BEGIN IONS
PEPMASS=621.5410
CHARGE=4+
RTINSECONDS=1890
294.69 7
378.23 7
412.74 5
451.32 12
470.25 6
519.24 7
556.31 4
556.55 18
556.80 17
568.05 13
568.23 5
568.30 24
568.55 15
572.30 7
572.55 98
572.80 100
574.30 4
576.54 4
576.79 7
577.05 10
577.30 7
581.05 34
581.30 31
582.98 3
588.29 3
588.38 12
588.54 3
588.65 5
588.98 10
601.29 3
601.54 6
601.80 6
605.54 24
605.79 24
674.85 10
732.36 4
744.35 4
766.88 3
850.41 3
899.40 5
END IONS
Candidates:
1. [TMTpro]-RQPS[Phospho]S[Phospho]DNANNSM[Oxidation]IHK[TMTpro]: strong, 90%
PTMs: a TMTpro tag on the N-terminus, phosphorylation on S4, phosphorylation on S5, oxidation on M12 and a TMTpro tag on K15 | Chemical formula: C83[13C]14H163N27[15N]4O38P2S | Theoretical neutral mass: 2482.1322 Da | Intensity explained: 21% | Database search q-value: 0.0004 | Protein: Uncharacterized protein (PF3D7_1312800, Q8IEJ4) | Position in protein: 1478-1492 | Taxon: Plasmodium falciparum | Precursor neutral mass: 2482.135 Da | Order taken from the database: R1-S5, N7-I13
Peak annotations:
y2^2	294.69
b4-H3PO4^2	378.23
y1	451.32
b6-H3PO4^2	519.24
b6^2	568.23
y2	588.38
p-CH4SO^4	605.54
p-CH4SO^4 isotope	605.79
y9^2	674.85
y10^2	732.36
y11-H3PO4^2	766.88
b13-H3PO4^2	899.40

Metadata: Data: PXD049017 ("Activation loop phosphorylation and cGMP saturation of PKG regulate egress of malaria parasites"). Source organism: Plasmodium falciparum 3D7. Experimental condition: strain: 3D7; material: schizonts; treatment: compound 2 for 2 h then washout for 15 min; extract: phosphopeptides (SMOAC TiO2 and Fe-NTA), high pH reversed-phase fraction; tmt mix: PKG-GFP control, pkg T695A and pkg T695E lines (rapamycin treated), 3 biological x 2 technical replicates; fraction: 4. The protease used was trypsin. Acquisition: CID on Orbitrap Eclipse.